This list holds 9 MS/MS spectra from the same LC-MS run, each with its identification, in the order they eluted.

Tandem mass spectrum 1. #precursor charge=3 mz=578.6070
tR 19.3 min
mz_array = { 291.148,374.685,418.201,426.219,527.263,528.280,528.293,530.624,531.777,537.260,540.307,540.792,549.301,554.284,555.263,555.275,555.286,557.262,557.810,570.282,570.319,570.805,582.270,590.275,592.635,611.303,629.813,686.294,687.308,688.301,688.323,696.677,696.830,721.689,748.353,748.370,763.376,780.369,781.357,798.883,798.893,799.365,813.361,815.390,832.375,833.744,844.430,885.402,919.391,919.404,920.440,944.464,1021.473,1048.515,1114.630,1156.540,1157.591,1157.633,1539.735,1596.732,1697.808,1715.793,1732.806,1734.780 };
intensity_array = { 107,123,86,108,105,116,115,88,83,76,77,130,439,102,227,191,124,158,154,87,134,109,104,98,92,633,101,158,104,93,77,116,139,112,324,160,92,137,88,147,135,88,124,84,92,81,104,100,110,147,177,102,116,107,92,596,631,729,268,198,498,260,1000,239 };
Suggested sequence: HGFGGVMQATHGQHNR (firm, 99%)
Elemental formula: C72H108N28O21S
Calculated monoisotopic mass: 1732.7965 Da
Ions assigned: 374.685 y6++, 426.219 y3, 537.260 b6-H2O, 554.284 y4, 555.263 b6, 590.275 y10++, 611.303 y5, 688.323 y13-NH3++, 696.830 y13++, 748.353 y6, 798.883 y15++, 832.375 y7-NH3, 885.402 b9, 920.440 y8, 1048.515 y9, 1539.735 y14, 1596.732 y15

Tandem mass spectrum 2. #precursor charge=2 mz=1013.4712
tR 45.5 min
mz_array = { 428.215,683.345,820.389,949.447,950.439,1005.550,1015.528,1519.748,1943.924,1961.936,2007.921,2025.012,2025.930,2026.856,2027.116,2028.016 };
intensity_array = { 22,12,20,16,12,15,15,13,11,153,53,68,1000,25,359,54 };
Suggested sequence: (pyro)-QFM(ox)TSEQLLEHWQGHR (good, 90%)
Elemental formula: C89H128N26O27S
Calculated monoisotopic mass: 2024.9163 Da
Ions assigned: 683.345 y5, 820.389 y6, 949.447 y7, 1519.748 y12, 2025.930 parent

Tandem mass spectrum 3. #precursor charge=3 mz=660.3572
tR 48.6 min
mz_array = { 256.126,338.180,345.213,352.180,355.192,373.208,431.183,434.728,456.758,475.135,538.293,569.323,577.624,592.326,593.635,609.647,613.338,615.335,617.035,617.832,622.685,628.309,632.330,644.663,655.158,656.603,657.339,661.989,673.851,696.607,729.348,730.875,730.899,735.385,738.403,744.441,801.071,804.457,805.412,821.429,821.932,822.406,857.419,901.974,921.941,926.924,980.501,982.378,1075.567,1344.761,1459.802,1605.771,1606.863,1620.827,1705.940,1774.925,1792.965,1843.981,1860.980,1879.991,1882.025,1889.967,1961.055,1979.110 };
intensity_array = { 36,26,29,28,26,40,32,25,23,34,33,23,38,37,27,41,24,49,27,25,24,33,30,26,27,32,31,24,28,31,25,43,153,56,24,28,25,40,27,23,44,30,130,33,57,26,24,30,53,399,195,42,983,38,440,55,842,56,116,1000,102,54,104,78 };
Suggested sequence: VSSVFDLRPYAIEQNLK (good, 90%)
Elemental formula: C90H143N23O27
Calculated monoisotopic mass: 1978.0524 Da
Ions assigned: 256.126 b3-H2O, 345.213 a4, 355.192 b4-H2O, 373.208 b4, 538.293 y9++, 613.338 y5-H2O, 730.875 b13-NH3++, 1075.567 y9, 1344.761 y11, 1459.802 y12, 1606.863 y13, 1705.940 y14, 1774.925 y15-H2O, 1792.965 y15, 1879.991 y16

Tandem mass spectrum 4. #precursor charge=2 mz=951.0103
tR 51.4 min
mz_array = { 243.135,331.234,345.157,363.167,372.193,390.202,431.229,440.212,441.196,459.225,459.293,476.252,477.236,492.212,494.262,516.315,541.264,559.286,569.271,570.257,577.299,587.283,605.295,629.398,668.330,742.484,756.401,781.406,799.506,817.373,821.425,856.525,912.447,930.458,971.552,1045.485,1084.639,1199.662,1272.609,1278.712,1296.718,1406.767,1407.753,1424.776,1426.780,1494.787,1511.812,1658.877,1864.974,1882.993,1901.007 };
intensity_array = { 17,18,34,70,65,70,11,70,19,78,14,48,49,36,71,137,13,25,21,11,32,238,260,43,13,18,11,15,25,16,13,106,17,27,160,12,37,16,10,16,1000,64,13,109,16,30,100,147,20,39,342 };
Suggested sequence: EIFSQPDIDGGLIGGAALK (firm, 99%)
Elemental formula: C85H137N21O28
Calculated monoisotopic mass: 1899.9942 Da
Ions assigned: 243.135 b2, 331.234 y3, 345.157 internal FSQ-H2O, 363.167 internal FSQ, 372.193 b3-H2O, 390.202 b3, 441.196 internal PDID, 459.225 b4-H2O, 459.293 y5, 476.252 internal IFSQ, 477.236 b4, 516.315 y6, 577.299 a5, 587.283 b5-H2O, 605.295 b5, 629.398 y7, 742.484 y8, 756.401 y16++, 799.506 y9, 817.373 b7, 821.425 y17-NH3++, 856.525 y10, 912.447 b8-H2O, 930.458 b8, 971.552 y11, 1045.485 b9, 1084.639 y12, 1199.662 y13, 1272.609 b12, 1278.712 y14-H2O, 1296.718 y14, 1406.767 y15-H2O, 1407.753 y15-NH3, 1424.776 y15, 1494.787 y16-NH3, 1511.812 y16, 1658.877 y17, 1901.007 parent

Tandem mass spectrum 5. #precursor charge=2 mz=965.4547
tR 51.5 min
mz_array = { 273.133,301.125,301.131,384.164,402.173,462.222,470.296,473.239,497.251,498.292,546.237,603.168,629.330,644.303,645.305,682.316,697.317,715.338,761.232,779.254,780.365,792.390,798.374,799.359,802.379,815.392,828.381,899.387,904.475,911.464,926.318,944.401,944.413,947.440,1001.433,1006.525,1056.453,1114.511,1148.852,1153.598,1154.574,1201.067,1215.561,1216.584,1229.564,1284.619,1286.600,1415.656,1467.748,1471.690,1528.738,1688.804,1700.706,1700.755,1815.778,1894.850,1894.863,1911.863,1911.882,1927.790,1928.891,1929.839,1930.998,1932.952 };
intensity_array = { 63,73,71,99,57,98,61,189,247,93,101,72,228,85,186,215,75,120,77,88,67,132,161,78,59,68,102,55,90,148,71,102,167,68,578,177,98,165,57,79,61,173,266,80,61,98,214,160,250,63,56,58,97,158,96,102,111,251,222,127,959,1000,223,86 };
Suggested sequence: NWTIEATIGDFGYNNSK (firm, 99%)
Elemental formula: C86H124N22O29
Calculated monoisotopic mass: 1928.8905 Da
Ions assigned: 273.133 a2, 301.131 b2, 384.164 b3-H2O, 402.173 b3, 462.222 y4, 497.251 b4-H2O, 644.303 b5, 682.316 y6, 697.317 b6-H2O, 715.338 b6, 798.374 b7-H2O, 799.359 b7-NH3, 815.392 y15++, 911.464 b8-H2O, 944.413 y8, 1001.433 y9, 1114.511 y10, 1215.561 y11, 1286.600 y12, 1415.656 y13, 1528.738 y14

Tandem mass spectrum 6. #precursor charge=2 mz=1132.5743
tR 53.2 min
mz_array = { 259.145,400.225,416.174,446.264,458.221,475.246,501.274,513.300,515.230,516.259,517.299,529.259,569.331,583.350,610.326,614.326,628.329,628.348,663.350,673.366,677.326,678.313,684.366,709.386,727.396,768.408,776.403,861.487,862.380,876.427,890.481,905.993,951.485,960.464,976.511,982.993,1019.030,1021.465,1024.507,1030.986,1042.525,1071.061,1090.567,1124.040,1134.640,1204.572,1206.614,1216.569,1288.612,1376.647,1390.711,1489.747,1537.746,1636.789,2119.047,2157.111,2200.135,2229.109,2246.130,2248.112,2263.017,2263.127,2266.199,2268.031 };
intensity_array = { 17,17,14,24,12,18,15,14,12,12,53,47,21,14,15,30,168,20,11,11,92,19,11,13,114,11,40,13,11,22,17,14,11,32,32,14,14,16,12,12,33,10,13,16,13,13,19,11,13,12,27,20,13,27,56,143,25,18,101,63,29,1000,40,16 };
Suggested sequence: IDASAAVVM(ox)SVNNSLVC(cam)AGLEK (firm, 99%)
Elemental formula: C94H162N26O34S2
Calculated monoisotopic mass: 2263.1188 Da
Ions assigned: 446.264 y4, 458.221 b5, 517.299 y5, 529.259 b6, 610.326 b7-H2O, 628.329 b7, 677.326 y6, 709.386 b8-H2O, 727.396 b8, 776.403 y7, 976.511 y9, 982.993 y19++, 1042.525 b11-H2O, 1090.567 y10, 1124.040 parent-NH3++, 1288.612 b13, 1390.711 y13, 1537.746 y14, 1636.789 y15

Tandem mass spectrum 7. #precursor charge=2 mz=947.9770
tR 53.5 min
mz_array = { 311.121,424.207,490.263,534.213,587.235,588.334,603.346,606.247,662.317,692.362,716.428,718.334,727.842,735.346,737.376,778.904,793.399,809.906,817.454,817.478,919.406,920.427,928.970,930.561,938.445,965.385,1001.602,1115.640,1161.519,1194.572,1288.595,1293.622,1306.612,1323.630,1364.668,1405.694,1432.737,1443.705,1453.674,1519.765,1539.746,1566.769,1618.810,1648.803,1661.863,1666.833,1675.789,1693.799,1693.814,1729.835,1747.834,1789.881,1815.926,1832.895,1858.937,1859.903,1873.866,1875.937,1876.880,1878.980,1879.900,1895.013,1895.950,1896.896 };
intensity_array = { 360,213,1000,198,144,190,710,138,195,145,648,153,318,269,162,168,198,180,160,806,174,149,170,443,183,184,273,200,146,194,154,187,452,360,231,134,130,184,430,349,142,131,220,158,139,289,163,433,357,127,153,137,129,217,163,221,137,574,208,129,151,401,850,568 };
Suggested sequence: DLFSDDSNALTLINQTK (firm, 99%)
Elemental formula: C81H131N21O31
Calculated monoisotopic mass: 1893.9320 Da
Ions assigned: 490.263 y4, 603.346 y5, 716.428 y6, 817.478 y7, 930.561 y8, 965.385 b9, 1001.602 y9, 1115.640 y10, 1161.519 b11-H2O, 1405.694 b13, 1432.737 y13, 1519.765 y14, 1648.803 y15-H2O, 1666.833 y15

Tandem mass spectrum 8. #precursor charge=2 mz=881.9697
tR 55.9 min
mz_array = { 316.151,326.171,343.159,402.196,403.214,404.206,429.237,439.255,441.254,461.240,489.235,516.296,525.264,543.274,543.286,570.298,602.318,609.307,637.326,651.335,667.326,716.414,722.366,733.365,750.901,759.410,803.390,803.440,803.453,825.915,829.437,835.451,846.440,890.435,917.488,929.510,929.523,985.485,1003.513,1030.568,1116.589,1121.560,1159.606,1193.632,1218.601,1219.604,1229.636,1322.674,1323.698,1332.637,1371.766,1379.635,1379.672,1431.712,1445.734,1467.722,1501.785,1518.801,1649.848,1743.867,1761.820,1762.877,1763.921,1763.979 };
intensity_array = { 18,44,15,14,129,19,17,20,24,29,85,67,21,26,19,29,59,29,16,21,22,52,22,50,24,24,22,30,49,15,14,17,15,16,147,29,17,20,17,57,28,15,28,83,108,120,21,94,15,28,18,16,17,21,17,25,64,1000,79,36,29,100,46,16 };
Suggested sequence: IMPVEYINSSILPMR (firm, 99%)
Elemental formula: C79H131N19O22S2
Calculated monoisotopic mass: 1761.9157 Da
Ions assigned: 326.171 internal PVE, 402.196 internal INSS, 403.214 y3, 441.254 b4, 489.235 internal PVEY, 516.296 y4, 570.298 b5, 602.318 internal PVEYI, 716.414 y6, 733.365 b6, 750.901 y13-H2O++, 803.440 y7, 846.440 b7, 917.488 y8, 1030.568 y9, 1193.632 y10, 1229.636 b11-H2O, 1322.674 y11, 1501.785 y13-NH3, 1518.801 y13, 1649.848 y14

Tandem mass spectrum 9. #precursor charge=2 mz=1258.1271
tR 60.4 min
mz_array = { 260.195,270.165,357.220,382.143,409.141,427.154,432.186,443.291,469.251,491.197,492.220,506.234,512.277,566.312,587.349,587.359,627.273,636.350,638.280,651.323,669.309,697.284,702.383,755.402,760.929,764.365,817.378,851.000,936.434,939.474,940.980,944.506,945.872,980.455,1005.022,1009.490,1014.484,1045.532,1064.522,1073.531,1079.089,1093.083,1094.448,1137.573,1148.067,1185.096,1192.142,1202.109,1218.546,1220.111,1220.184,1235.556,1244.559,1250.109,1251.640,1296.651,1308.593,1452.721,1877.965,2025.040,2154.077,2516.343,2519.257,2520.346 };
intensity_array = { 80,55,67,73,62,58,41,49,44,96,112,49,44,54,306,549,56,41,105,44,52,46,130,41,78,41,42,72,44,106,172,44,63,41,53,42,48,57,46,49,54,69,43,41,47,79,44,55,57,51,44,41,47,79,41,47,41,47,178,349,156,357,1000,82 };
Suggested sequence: DFVEFPSQINEHWALDPMVLK (good, 90%)
Elemental formula: C117H171N27O33S
Calculated monoisotopic mass: 2514.2253 Da
Ions assigned: 260.195 y2, 587.359 y5, 638.280 b5, 702.383 y6, 939.474 y16++, 1452.721 y12, 1877.965 y16, 2025.040 y17, 2154.077 y18

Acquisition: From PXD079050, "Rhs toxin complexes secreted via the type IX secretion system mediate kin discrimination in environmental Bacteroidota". Sample origin: Chryseobacterium nematophagum. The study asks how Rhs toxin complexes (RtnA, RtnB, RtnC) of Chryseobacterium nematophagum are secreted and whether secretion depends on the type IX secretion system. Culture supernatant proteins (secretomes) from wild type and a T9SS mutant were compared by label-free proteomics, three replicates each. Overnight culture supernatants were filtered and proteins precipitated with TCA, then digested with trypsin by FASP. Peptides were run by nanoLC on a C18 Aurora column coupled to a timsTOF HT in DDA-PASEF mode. The sample: material: culture supernatant (secreted proteins); time: overnight culture; extract: TCA precipitation. Digest: trypsin. The experiment used timsTOF HT as its mass spectrometer.